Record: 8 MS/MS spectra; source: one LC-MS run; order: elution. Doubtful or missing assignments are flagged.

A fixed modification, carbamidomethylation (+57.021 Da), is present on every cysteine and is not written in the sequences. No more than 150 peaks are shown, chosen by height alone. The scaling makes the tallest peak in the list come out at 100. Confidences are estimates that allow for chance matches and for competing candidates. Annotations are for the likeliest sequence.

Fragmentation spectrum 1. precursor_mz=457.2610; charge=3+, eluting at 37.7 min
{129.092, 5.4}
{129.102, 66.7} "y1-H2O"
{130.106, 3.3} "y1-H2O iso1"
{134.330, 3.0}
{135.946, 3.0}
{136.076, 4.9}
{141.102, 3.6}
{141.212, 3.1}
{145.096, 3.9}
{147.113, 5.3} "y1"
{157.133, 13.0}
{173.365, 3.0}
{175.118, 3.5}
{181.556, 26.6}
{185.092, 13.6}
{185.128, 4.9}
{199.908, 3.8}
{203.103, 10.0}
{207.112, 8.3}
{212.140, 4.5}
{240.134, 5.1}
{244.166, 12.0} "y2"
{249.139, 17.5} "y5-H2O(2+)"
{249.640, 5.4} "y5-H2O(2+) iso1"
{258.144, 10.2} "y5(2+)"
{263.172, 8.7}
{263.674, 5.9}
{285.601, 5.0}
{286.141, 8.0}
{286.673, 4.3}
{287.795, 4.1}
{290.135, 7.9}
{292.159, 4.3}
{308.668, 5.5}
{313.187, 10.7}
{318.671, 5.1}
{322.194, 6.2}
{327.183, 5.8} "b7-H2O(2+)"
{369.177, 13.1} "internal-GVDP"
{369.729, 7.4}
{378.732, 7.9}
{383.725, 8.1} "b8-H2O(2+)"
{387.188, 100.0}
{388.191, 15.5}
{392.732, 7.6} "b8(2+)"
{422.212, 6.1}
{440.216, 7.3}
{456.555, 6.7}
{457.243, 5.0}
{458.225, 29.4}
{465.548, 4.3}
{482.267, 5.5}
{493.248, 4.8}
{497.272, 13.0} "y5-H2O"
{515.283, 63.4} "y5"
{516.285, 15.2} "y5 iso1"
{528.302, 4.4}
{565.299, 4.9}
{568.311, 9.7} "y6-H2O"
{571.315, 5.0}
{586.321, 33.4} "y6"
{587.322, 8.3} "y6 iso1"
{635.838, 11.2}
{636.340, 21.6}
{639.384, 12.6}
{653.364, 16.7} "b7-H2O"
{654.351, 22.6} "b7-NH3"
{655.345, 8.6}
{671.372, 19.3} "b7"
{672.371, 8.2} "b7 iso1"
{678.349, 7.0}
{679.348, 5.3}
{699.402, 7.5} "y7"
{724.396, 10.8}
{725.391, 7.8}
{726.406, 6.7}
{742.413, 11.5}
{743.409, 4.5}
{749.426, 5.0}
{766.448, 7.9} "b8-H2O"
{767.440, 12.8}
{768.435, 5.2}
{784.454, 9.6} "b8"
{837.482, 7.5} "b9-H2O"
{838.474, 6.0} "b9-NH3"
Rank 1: DGKVLASLAGVDPK (85%) or other (15%)

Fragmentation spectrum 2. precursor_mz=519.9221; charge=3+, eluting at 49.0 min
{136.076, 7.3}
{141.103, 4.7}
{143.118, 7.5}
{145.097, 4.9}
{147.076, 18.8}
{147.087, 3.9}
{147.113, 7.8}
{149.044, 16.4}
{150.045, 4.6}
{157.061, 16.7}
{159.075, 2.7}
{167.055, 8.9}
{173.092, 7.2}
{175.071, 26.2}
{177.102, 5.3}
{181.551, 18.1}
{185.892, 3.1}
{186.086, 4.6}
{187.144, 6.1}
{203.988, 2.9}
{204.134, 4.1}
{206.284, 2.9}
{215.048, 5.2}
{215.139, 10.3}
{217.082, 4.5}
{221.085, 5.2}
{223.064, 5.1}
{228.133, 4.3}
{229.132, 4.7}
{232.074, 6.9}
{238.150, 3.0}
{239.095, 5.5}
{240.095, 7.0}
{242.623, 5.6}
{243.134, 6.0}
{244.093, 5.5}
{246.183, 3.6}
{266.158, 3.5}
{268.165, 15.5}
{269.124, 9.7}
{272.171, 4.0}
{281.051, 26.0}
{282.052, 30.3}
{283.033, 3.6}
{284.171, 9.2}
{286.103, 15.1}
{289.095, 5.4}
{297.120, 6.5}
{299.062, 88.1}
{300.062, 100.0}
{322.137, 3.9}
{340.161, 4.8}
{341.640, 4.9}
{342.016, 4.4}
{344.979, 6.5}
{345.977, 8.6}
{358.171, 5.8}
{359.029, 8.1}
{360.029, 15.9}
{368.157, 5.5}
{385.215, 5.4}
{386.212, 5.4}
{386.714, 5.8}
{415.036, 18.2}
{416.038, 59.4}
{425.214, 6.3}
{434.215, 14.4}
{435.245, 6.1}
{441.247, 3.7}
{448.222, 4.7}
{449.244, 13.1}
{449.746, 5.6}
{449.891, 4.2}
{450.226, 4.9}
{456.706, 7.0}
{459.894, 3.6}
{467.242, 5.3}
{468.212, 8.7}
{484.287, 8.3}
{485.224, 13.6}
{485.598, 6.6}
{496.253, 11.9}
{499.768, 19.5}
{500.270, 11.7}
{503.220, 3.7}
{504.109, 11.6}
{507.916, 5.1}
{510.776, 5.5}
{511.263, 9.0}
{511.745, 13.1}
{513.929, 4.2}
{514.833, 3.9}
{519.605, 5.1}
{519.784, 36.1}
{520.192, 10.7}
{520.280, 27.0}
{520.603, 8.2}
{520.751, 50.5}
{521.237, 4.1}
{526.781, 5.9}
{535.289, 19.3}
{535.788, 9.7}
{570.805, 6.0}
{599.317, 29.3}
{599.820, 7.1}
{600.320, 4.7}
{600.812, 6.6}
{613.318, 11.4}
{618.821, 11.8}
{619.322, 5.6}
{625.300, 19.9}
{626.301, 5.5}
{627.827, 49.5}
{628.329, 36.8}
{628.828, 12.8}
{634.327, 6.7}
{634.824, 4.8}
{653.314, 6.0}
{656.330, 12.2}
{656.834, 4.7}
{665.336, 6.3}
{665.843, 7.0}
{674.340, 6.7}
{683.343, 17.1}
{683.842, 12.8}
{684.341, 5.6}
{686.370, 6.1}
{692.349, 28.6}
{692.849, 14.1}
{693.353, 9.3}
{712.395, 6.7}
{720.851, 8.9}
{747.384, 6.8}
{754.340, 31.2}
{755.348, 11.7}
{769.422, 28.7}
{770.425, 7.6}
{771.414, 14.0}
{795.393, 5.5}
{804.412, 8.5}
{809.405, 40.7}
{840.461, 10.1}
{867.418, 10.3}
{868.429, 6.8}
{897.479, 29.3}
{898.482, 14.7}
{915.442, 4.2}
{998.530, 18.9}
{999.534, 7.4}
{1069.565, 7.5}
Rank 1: unidentified

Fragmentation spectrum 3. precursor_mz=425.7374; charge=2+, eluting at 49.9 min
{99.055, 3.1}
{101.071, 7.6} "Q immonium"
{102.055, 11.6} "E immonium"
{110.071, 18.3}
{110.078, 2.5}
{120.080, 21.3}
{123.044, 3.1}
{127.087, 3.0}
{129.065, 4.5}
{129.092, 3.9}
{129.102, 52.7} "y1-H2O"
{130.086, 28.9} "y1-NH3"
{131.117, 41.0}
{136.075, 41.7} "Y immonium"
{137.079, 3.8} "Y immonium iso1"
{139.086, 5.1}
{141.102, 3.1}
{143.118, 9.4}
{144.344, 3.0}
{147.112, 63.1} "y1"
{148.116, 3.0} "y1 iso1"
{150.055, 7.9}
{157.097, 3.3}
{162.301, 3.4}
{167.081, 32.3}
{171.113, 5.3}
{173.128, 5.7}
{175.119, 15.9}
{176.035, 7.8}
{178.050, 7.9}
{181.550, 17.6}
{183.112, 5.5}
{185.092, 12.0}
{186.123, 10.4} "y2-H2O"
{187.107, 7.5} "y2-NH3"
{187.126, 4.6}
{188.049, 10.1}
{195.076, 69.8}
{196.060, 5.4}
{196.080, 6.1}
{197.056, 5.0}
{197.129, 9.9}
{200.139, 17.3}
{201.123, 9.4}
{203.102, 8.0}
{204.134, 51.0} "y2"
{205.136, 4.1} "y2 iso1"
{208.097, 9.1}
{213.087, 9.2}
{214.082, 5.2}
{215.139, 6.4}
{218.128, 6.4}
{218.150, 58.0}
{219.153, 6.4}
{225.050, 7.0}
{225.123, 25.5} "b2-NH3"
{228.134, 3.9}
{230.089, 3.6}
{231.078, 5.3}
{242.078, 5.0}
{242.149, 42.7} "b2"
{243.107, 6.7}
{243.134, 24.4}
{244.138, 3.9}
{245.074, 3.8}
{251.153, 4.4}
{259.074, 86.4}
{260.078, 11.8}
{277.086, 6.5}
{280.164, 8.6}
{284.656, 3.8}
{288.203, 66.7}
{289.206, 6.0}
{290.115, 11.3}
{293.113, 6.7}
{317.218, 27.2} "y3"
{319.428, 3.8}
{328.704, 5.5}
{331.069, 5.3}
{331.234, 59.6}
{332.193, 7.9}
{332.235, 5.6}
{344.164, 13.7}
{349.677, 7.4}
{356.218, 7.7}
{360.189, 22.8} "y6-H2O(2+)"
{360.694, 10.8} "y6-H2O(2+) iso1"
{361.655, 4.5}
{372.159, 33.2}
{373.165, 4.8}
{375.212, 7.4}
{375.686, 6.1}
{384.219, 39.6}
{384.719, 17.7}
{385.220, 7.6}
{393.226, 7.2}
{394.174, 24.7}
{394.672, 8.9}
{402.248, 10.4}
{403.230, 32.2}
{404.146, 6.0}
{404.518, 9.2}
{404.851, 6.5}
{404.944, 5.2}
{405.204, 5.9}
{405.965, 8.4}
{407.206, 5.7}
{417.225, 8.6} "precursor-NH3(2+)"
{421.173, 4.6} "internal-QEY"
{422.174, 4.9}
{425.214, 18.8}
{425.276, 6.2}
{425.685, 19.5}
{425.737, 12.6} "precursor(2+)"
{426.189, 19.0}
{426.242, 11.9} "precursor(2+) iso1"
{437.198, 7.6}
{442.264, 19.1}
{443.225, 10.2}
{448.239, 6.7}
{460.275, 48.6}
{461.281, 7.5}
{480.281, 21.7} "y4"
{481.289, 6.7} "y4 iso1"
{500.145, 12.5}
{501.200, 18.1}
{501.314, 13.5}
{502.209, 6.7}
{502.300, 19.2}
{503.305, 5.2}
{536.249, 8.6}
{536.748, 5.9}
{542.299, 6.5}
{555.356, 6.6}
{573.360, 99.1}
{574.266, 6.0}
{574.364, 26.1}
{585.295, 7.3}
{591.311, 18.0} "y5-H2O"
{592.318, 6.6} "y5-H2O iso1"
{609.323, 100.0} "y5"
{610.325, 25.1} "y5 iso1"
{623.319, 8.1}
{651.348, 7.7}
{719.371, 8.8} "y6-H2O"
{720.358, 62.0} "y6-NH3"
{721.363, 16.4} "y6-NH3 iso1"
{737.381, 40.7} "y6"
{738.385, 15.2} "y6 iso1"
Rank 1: LQEYLGK (95%)

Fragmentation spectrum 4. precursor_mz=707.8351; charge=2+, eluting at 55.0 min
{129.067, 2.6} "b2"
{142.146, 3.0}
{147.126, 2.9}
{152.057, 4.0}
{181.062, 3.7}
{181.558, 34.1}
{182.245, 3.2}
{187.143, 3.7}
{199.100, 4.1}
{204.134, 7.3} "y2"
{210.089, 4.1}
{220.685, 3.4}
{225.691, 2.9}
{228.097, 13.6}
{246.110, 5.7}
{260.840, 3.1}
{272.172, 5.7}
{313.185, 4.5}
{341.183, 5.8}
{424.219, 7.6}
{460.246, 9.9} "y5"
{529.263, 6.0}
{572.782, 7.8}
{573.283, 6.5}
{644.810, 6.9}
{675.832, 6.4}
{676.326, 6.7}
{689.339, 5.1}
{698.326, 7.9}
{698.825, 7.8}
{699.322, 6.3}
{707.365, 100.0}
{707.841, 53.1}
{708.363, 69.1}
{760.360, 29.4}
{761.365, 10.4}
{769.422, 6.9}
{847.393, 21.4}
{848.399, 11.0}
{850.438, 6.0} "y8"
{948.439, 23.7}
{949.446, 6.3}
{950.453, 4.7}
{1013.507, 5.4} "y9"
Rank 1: GADSAYYQVGQAGK (80%) or other (20%)

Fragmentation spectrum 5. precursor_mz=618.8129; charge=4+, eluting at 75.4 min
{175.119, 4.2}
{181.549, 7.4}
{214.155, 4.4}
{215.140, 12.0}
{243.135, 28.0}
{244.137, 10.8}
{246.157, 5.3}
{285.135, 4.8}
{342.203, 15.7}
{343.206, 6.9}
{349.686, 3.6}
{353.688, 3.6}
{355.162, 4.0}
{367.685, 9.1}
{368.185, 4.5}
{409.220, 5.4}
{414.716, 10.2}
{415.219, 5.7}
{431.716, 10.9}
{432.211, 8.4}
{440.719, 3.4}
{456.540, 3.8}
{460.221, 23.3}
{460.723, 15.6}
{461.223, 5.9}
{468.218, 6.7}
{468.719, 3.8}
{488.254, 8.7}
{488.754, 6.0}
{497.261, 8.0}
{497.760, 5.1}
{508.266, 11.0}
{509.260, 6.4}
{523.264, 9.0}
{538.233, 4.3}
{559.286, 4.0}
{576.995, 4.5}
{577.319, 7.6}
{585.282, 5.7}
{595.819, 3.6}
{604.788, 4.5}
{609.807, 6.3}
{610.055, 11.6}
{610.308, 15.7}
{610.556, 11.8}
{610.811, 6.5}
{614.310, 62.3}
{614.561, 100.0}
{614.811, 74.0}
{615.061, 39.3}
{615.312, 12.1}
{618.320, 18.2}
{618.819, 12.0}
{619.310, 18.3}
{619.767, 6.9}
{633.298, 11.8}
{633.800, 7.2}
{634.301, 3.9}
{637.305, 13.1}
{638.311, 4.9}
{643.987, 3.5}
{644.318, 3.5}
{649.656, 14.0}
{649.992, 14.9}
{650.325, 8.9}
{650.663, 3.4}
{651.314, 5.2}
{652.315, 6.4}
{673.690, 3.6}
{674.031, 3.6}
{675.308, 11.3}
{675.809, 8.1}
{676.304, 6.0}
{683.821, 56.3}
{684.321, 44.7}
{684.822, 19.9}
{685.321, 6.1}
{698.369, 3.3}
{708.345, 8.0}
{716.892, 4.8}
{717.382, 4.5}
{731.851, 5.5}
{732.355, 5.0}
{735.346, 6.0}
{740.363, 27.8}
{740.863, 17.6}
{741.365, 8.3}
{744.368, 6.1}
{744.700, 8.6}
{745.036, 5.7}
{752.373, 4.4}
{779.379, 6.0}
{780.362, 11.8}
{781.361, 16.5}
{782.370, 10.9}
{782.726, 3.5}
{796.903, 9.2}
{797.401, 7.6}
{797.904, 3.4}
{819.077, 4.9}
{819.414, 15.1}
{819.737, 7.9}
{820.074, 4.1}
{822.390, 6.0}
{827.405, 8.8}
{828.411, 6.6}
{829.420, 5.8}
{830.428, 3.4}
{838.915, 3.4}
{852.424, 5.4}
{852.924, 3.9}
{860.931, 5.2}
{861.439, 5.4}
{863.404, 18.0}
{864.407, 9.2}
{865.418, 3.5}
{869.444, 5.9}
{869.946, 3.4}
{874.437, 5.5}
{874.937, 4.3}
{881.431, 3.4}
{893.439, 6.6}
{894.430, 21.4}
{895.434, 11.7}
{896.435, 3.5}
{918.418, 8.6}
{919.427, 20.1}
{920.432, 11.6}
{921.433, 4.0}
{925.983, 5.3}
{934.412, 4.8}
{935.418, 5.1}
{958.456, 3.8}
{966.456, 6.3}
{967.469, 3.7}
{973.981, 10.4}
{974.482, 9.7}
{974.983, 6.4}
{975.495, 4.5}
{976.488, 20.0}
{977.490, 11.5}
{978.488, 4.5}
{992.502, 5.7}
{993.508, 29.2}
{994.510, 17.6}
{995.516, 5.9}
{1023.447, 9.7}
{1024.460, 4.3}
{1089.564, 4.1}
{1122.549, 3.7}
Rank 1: no peptide assigned

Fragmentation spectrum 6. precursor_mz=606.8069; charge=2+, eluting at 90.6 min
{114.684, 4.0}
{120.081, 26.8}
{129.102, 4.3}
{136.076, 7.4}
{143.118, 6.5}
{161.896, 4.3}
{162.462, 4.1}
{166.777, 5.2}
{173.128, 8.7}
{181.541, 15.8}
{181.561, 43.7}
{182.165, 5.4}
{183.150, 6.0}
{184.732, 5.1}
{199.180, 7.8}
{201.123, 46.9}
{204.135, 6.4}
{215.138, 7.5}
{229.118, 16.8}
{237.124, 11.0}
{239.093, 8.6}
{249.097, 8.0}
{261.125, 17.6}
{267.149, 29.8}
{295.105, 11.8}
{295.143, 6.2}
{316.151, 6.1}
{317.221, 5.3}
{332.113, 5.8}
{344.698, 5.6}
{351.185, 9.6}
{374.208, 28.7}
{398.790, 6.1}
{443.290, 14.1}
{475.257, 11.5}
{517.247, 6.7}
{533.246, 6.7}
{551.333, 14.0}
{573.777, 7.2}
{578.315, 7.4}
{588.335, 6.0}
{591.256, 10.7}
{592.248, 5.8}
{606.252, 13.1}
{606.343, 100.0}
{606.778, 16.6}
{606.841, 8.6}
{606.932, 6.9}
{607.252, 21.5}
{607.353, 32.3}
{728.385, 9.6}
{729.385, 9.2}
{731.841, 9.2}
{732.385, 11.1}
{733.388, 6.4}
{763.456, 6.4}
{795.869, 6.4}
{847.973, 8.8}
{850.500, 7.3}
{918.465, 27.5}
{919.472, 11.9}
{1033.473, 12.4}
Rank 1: none found

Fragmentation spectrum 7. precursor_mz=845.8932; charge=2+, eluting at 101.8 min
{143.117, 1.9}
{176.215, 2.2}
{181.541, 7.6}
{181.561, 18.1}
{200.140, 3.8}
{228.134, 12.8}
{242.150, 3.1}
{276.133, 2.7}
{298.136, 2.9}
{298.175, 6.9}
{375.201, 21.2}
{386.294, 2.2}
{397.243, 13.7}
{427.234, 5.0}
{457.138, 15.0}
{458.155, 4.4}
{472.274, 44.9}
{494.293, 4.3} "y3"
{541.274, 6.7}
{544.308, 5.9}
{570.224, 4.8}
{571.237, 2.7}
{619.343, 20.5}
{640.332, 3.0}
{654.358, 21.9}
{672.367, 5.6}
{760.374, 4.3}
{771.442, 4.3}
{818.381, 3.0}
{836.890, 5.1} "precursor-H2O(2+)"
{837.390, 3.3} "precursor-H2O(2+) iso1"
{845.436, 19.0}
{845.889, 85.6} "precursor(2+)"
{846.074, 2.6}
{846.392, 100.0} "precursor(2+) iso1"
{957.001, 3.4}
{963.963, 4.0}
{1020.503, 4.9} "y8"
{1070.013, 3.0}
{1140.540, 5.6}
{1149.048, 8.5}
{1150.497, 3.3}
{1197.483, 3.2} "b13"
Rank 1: ASDADGPGPNSEVRYR (25%) or other (75%)

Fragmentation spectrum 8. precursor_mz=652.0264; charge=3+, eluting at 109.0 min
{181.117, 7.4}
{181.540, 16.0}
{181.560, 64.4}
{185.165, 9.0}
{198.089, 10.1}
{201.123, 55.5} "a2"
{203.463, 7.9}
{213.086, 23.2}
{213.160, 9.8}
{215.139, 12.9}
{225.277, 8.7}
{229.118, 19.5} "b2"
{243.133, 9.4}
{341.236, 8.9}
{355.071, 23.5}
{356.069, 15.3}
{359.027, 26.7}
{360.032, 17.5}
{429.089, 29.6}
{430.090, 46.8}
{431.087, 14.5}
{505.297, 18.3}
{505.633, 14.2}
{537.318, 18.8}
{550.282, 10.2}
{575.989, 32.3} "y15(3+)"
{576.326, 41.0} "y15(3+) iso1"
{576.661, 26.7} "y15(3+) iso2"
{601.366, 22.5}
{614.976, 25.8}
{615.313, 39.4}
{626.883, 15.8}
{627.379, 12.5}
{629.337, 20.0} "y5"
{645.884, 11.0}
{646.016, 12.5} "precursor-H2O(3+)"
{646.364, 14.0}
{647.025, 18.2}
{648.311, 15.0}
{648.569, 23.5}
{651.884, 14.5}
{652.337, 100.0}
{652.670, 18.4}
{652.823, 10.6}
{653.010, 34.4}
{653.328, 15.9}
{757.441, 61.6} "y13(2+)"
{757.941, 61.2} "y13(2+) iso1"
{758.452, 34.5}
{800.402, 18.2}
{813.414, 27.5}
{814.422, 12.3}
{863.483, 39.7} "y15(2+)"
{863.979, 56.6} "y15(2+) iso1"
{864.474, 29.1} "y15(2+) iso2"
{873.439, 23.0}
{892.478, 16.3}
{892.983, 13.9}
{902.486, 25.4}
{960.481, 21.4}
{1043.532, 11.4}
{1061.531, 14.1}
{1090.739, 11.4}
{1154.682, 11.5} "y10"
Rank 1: DLPDPYVSVLLLPDKNR (65%) or other (35%)

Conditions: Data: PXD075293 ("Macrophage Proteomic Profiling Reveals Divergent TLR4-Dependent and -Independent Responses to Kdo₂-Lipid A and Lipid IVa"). The analysed material came from Mus musculus. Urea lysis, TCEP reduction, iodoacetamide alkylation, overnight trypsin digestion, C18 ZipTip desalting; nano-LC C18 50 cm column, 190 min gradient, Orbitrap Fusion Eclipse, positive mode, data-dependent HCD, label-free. Sample details: strain: immortalized bone-marrow-derived macrophages (iBMDM); material: cells; genotype: wild type; treatment: Pam3CSK4 priming then transfected Kdo2-lipid A (double stimulation); time: 6 h priming then 24 h transfection. Enzyme used for proteolysis: trypsin. Frag. method: HCD.